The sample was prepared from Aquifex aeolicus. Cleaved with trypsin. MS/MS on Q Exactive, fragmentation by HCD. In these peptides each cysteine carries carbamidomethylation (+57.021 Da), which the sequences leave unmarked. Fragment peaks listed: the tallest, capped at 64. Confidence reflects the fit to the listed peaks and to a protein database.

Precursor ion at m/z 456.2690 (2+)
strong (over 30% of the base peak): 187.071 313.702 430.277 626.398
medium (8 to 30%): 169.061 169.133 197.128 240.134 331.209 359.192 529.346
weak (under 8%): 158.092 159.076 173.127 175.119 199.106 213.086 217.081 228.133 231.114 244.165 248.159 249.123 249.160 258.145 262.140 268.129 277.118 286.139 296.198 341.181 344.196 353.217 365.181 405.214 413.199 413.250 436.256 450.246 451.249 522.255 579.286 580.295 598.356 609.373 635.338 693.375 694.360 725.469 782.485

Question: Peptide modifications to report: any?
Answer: No, nothing to report.

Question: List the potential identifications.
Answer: EGVPVVGVR, probability 99%

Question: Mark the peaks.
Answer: [(175.119, "y1 +R"), (331.209, "y3 +GV"), (430.277, "y4 +V"), (529.346, "y5 +V"), (626.398, "y6 +P"), (313.702, "y6++"), (725.469, "y7 +V"), (782.485, "y8 +G"), (187.071, "b2 +EG"), (286.139, "b3 +V"), (158.092, "y1-NH3"), (413.250, "y4-NH3"), (609.373, "y6-NH3"), (169.061, "b2-H2O"), (268.129, "b3-H2O"), (365.181, "b4-H2O"), (159.076, "a2"), (258.145, "a3"), (169.133, "VP-CO internal"), (197.128, "VP internal"), (296.198, "VPV internal"), (353.217, "GVPV internal")]

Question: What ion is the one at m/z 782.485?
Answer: Assignment for m/z 782.485: y8, i.e. the last 8 residues (GVPVVGVR), charge 1+.

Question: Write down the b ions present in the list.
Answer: b2 and b3.